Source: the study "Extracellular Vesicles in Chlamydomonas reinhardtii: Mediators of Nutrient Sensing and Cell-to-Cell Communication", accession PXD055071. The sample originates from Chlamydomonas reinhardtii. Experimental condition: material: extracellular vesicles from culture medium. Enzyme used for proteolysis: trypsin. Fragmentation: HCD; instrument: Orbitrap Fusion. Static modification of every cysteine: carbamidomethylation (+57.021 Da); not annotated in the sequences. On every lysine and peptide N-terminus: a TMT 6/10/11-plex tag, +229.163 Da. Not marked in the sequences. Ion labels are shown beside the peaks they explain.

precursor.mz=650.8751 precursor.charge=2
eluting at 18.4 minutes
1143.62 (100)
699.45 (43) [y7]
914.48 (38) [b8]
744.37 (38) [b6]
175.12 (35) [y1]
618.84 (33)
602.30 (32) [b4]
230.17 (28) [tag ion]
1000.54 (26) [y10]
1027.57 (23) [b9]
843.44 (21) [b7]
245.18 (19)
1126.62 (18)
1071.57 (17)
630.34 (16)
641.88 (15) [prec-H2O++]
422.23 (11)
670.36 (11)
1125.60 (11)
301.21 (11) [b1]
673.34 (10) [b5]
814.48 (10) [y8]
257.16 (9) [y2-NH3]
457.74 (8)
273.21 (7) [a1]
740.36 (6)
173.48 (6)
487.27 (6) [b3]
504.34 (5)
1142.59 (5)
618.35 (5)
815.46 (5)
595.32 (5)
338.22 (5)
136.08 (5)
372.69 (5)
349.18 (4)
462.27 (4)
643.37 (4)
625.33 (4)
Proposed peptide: AGEDAAVALVR
Certainty: confident, 99%
PTMs: only the fixed ones
Molecular formula: C53[13C]4H98N15[15N]O18
Calculated monoisotopic mass: 1299.7350 Da
Mass error: +0.5 ppm
Explained intensity: 53%
Backbone bonds with an ion: 9 of 10
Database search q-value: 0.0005
From protein: EF-hand domain-containing protein (CHLRE_12g522300v5, A0A2K3D481)
Neutral mass: 1299.736 Da